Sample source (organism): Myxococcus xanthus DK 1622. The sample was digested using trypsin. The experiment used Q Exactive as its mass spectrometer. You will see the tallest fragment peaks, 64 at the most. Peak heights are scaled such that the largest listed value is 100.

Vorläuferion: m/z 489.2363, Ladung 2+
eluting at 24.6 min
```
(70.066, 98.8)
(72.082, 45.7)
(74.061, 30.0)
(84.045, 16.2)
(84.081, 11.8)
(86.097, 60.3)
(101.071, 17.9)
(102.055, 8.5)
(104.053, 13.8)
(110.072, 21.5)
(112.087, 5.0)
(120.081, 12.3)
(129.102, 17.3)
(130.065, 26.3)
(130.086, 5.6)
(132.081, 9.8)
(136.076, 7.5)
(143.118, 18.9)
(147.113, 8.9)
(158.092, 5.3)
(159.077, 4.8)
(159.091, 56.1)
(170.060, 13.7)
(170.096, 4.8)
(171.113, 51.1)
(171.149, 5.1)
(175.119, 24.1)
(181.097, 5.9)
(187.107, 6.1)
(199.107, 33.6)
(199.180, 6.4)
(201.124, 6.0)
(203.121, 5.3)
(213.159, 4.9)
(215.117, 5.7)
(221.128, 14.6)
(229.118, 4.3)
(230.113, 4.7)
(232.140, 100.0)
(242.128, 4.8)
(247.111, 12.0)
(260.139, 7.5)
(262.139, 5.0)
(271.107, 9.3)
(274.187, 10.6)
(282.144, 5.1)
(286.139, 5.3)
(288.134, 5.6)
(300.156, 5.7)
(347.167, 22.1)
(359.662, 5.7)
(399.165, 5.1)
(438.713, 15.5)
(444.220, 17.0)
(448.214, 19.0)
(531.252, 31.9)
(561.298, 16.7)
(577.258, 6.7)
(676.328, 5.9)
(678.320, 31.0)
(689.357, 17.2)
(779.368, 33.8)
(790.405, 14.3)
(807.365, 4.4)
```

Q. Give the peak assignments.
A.
* 232.140 = y2
* 70.066 = immonium P
* 171.113 = a2
* 779.368 = y7
* 199.107 = b2
* 531.252 = y5
* 678.320 = y6
* 74.061 = a1
* 175.119 = y1
* 347.167 = y3
* 444.220 = y4
* 438.713 = y8 2+
* 120.081 = immonium F
* 181.097 = b2-H2O
* 300.156 = b3
* 158.092 = y1-NH3
* 282.144 = b3-H2O
* 112.087 = immonium R-NH3

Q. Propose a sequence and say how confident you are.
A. TPTFSPDGR
How sure: high

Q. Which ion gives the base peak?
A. Peak at m/z 232.140, assigned y2: the last 2 residues (GR), charge 1+.

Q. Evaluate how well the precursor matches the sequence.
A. Compared with the calculated m/z (489.2380), the error amounts to -3.4 ppm.